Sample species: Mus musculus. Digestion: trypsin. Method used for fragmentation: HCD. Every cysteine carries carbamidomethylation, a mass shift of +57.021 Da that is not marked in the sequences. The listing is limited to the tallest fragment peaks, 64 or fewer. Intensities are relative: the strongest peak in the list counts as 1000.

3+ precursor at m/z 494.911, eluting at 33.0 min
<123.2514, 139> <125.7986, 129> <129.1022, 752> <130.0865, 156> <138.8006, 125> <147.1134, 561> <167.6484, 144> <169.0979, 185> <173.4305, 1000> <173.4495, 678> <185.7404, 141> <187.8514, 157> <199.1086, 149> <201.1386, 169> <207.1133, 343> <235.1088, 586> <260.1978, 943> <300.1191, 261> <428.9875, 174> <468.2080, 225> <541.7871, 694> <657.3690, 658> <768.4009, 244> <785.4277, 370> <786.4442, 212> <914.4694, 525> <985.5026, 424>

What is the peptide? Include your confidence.
TPSDPAEQGARPEK
Confidence: 0.99

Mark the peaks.
129.1022: y(1)-H2O; 130.0865: y(1)-NH3; 147.1134: y(1); 199.1086: b(2); 300.1191: int PSD; 468.2080: int PSDPA; 541.7871: y(10)++; 657.3690: y(6); 768.4009: y(7)-NH3; 785.4277: y(7); 914.4694: y(8); 985.5026: y(9)

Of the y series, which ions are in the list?
y1, y6, y7, y8, y9 and y10.

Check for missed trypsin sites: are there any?
No.